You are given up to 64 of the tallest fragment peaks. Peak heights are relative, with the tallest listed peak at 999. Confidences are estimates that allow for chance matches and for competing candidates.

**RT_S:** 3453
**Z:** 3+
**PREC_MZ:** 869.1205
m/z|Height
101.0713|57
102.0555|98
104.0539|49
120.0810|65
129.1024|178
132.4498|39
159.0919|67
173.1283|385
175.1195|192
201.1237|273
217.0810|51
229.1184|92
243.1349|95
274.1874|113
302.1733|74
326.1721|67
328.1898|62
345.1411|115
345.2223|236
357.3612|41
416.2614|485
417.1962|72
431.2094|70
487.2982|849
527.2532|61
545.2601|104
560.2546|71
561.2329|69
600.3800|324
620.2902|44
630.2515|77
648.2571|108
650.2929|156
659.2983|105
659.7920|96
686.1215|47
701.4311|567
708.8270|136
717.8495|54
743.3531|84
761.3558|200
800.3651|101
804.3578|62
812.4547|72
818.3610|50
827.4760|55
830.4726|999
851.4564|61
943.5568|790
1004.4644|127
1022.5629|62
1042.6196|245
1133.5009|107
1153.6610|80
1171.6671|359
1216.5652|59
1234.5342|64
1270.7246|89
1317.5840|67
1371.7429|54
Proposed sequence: SITDQCIGWETTVEVLETLAAAVR
Match confidence: strong, 90%
Modified residues: none | Molecular formula: C113H185N29O39S | Precursor mass error: +11.2 ppm | Explained intensity: 82% | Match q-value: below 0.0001 | From protein: Phospho-2-dehydro-3-deoxyheptonate aldolase (Amuc_0744, B2UQ45) | Protein positions: 323-346 | Organism: Akkermansia muciniphila | Neutral mass: 2604.340 Da
Fragment assignments: y1 +R at 175.1195, y2 +V at 274.1874, y3 +A at 345.2223, y4 +A at 416.2614, y5 +A at 487.2982, y6 +L at 600.3800, y7 +T at 701.4311, y8 +E at 830.4726, y9 +L at 943.5568, y10 +V at 1042.6196, y11 +E at 1171.6671, y12 +V at 1270.7246, b2 +SI at 201.1237, b3 +T at 302.1733, b4 +D at 417.1962, b5 +Q at 545.2601, b6 +C at 648.2571, b7 +I at 761.3558, b8 +G at 818.3610, b9 +W at 1004.4644, b10 +E at 1133.5009, b11 +T at 1234.5342, y8-18 at 812.4547, y11-18 at 1153.6610, b5-18 at 527.2532, b6-18 at 630.2515, b7-18 at 743.3531, b8-18 at 800.3651, b12-18 at 1317.5840, a2 at 173.1283, internal-TD at 217.0810, internal-VE at 229.1184, internal-LE at 243.1349, internal-TDQ at 345.1411, imm. Q at 101.0713, imm. E at 102.0555, imm. W at 159.0919

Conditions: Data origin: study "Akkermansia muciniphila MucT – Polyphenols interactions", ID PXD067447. Sample source (organism): Akkermansia muciniphila ATCC BAA-835. Sample details: strain: MucT (ATCC BAA-835); material: cells; medium: basal medium; treatment: vehicle control; time: 21 h. Proteins were proteolysed with trypsin. Data were collected with HCD fragmentation on Orbitrap Exploris 480.